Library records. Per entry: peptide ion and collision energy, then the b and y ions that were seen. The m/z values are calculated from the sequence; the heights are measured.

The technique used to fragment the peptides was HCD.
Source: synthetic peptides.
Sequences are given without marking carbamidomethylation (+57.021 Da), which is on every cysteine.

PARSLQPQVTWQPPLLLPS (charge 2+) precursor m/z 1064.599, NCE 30
203.1026:53.0% = y2
316.1867:9.7% = y3
489.2800:3.4% = b9^2+
525.3143:4.8% = b5
539.8038:5.3% = b10^2+
632.8435:3.3% = b11^2+
653.3729:36.8% = b6
696.8727:16.2% = b12^2+
736.4603:38.3% = y7
745.3992:10.7% = b13^2+
750.4257:4.5% = b7
793.9255:4.8% = b14^2+
850.4676:13.1% = b15^2+
878.4843:5.0% = b8
907.0096:8.2% = b16^2+
963.5516:5.1% = b17^2+
977.5527:14.4% = b9
1050.5983:1.4% = y9
1078.6003:7.1% = b10
1264.6797:12.8% = b11
1392.7383:100.0% = b12
1475.8257:1.1% = y13
1699.9279:2.5% = b15
1813.0120:5.0% = b16
1926.0959:7.0% = b17

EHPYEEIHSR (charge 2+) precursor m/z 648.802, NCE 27
175.1190:1.9% = y1
267.1088:53.9% = b2
515.7513:24.7% = y8^2+
584.2807:6.6% = y9^2+
641.3365:2.2% = y5
770.3792:3.0% = y6
933.4424:3.8% = y7
1030.4952:100.0% = y8

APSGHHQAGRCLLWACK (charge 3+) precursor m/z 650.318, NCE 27
147.1128:91.9% = y1
169.0972:23.0% = b2
307.1435:27.2% = y2
313.1506:30.4% = b4
450.2096:23.4% = b5
564.2599:21.9% = y4
582.2943:19.0% = y9^2+
587.2685:32.2% = b6
617.8128:55.6% = y10^2+
636.8044:26.9% = b12^2+
681.8421:50.6% = y11^2+
693.3464:60.9% = b13^2+
715.3270:21.5% = b7
750.3716:84.2% = y12^2+
786.3860:69.9% = b14^2+
821.9046:82.7% = b15^2+
847.4117:50.4% = y14^2+
890.9277:100.0% = y15^2+
901.9199:44.7% = b16^2+
939.4542:27.4% = y16^2+

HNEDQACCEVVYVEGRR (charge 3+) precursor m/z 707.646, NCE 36
175.1190:30.8% = y1
194.6244:13.3% = y3^2+
252.1091:46.9% = b2
308.6799:1.6% = y5^2+
348.1408:10.0% = b6^2+
381.1517:6.1% = b3
388.2415:17.6% = y3
390.2116:7.9% = y6^2+
439.7458:8.6% = y7^2+
489.2800:12.5% = y8^2+
496.1786:11.1% = b4
517.2841:6.6% = y4
553.8013:2.8% = y9^2+
616.3525:8.2% = y5
624.2372:12.2% = b5
633.8166:6.8% = y10^2+
695.2744:17.5% = b6
713.8319:13.5% = y11^2+
749.3505:25.6% = y12^2+
779.4158:16.1% = y6
813.3798:66.4% = y13^2+
855.3050:16.2% = b7
870.8932:34.2% = y14^2+
878.4843:11.2% = y7
935.4146:52.4% = y15^2+
977.5527:6.6% = y8
992.4360:100.0% = y16^2+
1015.3356:2.3% = b8
1144.3782:12.7% = b9
1243.4467:5.1% = b10
1342.5150:1.9% = b11

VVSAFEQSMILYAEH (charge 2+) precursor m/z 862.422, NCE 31
156.0768:87.8% = y1
199.1441:100.0% = b2
285.1194:35.2% = y2
286.1761:47.5% = b3
356.1565:76.0% = y3
357.2133:19.4% = b4
504.2816:9.4% = b5
519.2198:88.4% = y4
632.3038:75.9% = y5
633.3243:28.4% = b6
745.3879:28.6% = y6
761.3828:3.0% = b7
848.4149:4.5% = b8
876.4284:24.1% = y7
963.4604:44.1% = y8
979.4553:1.8% = b9
1091.5190:21.3% = y9
1092.5394:15.4% = b10
1220.5616:29.4% = y10
1367.6300:22.2% = y11
1438.6671:7.3% = y12
1525.6991:16.0% = y13

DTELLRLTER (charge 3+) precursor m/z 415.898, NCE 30
175.1190:13.0% = y1
217.0819:7.4% = b2
304.1616:1.8% = y2
337.7008:7.0% = y5^2+
346.1245:0.9% = b3
394.2429:25.2% = y6^2+
405.2092:3.9% = y3
450.7849:63.7% = y7^2+
515.3062:100.0% = y8^2+
518.2933:6.3% = y4
565.8300:11.6% = y9^2+

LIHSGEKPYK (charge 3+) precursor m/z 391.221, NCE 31
147.1128:40.1% = y1
204.1181:17.6% = y3^2+
227.1754:8.5% = b2
310.1761:35.7% = y2
361.1976:3.9% = y6^2+
364.2343:12.5% = b3
404.7136:13.4% = y7^2+
407.2289:100.0% = y3
473.2431:98.3% = y8^2+
508.2878:2.8% = b5
529.7851:15.1% = y9^2+
535.3239:13.9% = y4
637.3304:5.9% = b6
721.3879:20.4% = y6
808.4199:58.8% = y7
945.4789:3.2% = y8

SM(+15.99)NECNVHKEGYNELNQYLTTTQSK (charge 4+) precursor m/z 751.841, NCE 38
147.1128:12.7% = y1
234.1448:38.1% = y2
235.0747:44.1% = b2
349.1176:11.8% = b3
362.2034:21.1% = y3
463.2511:49.1% = y4
478.1602:11.2% = b4
564.2988:53.5% = y5
607.9225:2.8% = b15^3+
638.1909:4.1% = b5
665.3464:100.0% = y6
733.2953:3.8% = b12^2+
778.4305:68.8% = y7
790.3168:4.0% = b13^2+
854.8381:15.2% = b14^2+
911.3802:8.0% = b15^2+
941.4938:31.9% = y8
968.4016:9.1% = b16^2+
988.3611:5.2% = b8
1032.4309:3.6% = b17^2+
1069.5524:7.7% = y9
1183.5953:4.6% = y10

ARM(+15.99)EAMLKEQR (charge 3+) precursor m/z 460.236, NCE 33
175.1190:15.7% = y1
228.1455:3.4% = b2
252.6154:3.7% = b4^2+
280.6612:20.0% = y4^2+
288.1339:10.7% = b5^2+
303.1775:40.3% = y2
337.2032:15.6% = y5^2+
353.6542:1.7% = b6^2+
375.1809:2.1% = b3
402.7234:5.2% = y6^2+
432.2201:74.6% = y3
438.2420:11.2% = y7^2+
504.2235:20.3% = b4
560.3151:100.0% = y4
575.2606:36.3% = b5
673.3992:45.4% = y5
706.3011:47.6% = b6
804.4396:9.9% = y6
819.3851:14.0% = b7
875.4767:2.2% = y7

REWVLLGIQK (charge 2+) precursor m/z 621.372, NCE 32
147.1128:34.9% = y1
275.1714:35.5% = y2
286.1510:5.1% = b2
342.6950:3.0% = b5^2+
388.2554:6.6% = y3
399.2371:6.1% = b6^2+
427.7478:14.7% = b7^2+
445.2769:22.5% = y4
472.2303:3.2% = b3
484.2898:1.9% = b8^2+
558.3610:11.6% = y5
571.2987:17.7% = b4
671.4450:8.1% = y6
684.3828:36.4% = b5
797.4669:38.0% = b6
854.4883:100.0% = b7
956.5928:2.6% = y8
967.5724:87.8% = b8
1085.6354:2.1% = y9
1095.6310:36.9% = b9